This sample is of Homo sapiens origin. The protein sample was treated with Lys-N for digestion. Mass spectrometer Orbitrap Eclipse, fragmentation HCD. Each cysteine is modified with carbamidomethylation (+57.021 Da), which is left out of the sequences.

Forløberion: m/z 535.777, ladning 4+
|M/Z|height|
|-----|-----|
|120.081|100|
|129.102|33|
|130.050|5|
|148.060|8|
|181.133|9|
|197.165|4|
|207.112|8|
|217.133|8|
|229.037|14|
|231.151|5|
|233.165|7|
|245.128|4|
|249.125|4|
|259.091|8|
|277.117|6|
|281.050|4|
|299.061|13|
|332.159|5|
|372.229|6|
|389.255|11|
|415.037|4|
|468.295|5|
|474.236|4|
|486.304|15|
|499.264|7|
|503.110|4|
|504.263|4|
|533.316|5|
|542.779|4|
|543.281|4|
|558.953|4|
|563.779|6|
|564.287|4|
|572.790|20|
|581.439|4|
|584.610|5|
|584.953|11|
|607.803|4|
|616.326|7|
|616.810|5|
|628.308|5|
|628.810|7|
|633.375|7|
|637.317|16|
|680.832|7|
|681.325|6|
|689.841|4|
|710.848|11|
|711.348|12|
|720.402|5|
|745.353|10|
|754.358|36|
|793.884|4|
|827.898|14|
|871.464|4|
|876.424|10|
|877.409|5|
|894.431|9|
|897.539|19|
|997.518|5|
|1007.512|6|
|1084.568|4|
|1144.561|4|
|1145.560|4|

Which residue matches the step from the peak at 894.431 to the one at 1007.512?
Gap: 113.081 | Match: leucine or isoleucine (L/I) | Residue mass: 113.084

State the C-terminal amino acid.
Residue: glutamate (E).

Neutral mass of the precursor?
The value is 2139.079 Da, the product of (m/z − 1.00728) and 4.

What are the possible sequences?
KFLPFSFEHIREGKFEE (prob. 0.99)

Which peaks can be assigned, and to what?
y1 148.060; y7 894.431; y8 1007.512; y8²⁺ 504.263; y9 1144.561; y9²⁺ 572.790; y10²⁺ 637.317; y11²⁺ 710.848; y11³⁺ 474.236; y12²⁺ 754.358; y13²⁺ 827.898; y14²⁺ 876.424; y14³⁺ 584.610; b3 389.255; b4 486.304; b5 633.375; b6 720.402; y1-H2O 130.050; y2-H2O 259.091; y7-NH3 877.409; y9-H2O²⁺ 563.779; y9-NH3²⁺ 564.287; y10-H2O²⁺ 628.308; y10-NH3²⁺ 628.810; y12-H2O²⁺ 745.353; b3-NH3 372.229; b4-H2O 468.295; internal PF-CO 217.133; internal PF 245.128; internal FE-CO 249.125; internal FE 277.117; internal PFS 332.159; imm(F) 120.081; y11²⁺ isotope 711.348; y9 isotope 1145.560

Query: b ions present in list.
b3, b4, b5 and b6.

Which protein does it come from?
V-type proton ATPase 116 kDa subunit a 1 (ATP6V0A1, Q93050), residues 821 to 837.